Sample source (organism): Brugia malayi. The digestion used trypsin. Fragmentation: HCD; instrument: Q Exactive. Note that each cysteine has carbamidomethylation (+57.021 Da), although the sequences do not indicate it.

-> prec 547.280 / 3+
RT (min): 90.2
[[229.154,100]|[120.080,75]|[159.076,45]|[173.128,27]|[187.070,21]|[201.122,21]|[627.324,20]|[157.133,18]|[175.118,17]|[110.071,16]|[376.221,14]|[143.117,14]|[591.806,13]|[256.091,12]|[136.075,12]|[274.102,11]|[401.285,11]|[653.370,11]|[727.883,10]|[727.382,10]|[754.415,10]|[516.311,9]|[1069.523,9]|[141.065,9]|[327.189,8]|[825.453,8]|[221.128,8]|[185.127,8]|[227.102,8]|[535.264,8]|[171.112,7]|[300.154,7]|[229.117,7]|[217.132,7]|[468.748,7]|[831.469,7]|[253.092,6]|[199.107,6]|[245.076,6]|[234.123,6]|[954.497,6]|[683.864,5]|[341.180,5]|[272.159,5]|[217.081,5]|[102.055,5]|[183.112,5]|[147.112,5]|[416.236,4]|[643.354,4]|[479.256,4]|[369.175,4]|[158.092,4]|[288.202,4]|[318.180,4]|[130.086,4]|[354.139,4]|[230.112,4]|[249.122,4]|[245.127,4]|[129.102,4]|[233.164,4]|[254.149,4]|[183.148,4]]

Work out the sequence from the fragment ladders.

Precursor m/z 547.280 at 3+ works out to 1638.818 Da neutral mass.

y ions: C-terminus first, starting mass water plus a proton (19.018):
y1 175.118: +156.100 = R
y2 288.202: +113.084 = L/I
y3 401.285: +113.083 = L/I
y4 516.311: +115.026 = D
y5 653.370: +137.059 = H
y6 754.415: +101.045 = T
y7 825.453: +71.038 = A
y8 954.497: +129.044 = E
y9 1069.523: +115.026 = D
From: last y ion; to: whole peptide (MH+); difference: 570.30 = an unresolved gap

Series: b; read from: N-terminus; start: a proton (1.007):
b ion 187.070: +186.063 = possibly W, or A + D, or E + G
b ion 274.102: +87.032 = S

Joining the ladders at b 274.102 and y 1069.523: 297.21 = an unresolved gap

What the steps support is [gap 186.063]S[gap 297.21]DEATHDLLR; they leave the rest open. L = Leu or Ile.

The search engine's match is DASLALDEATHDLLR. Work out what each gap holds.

DA accounts for the 186.063 gap (calc. 186.064).
LAL accounts for the 297.21 gap (calc. 297.205).
The peptide's calculated mass is 1638.821 Da.

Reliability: 99%
Fragment ions: 175.118 is y1 | 288.202 is y2 | 401.285 is y3 | 516.311 is y4 | 653.370 is y5 | 327.189 is y5^2+ | 754.415 is y6 | 825.453 is y7 | 954.497 is y8 | 1069.523 is y9 | 535.264 is y9^2+ | 591.806 is y10^2+ | 627.324 is y11^2+ | 683.864 is y12^2+ | 727.382 is y13^2+ | 187.070 is b2 | 274.102 is b3 | 158.092 is y1-NH3 | 318.180 is y5-H2O^2+ | 468.748 is y8-H2O^2+ | 256.091 is b3-H2O | 369.175 is b4-H2O | 159.076 is a2 | 254.149 is internal ASL-H2O | 272.159 is internal ASL | 300.154 is internal ALD | 354.139 is internal THD | 479.256 is internal HDLL | 102.055 is imm. E | 110.071 is imm. H | 727.883 is y13^2+ isotope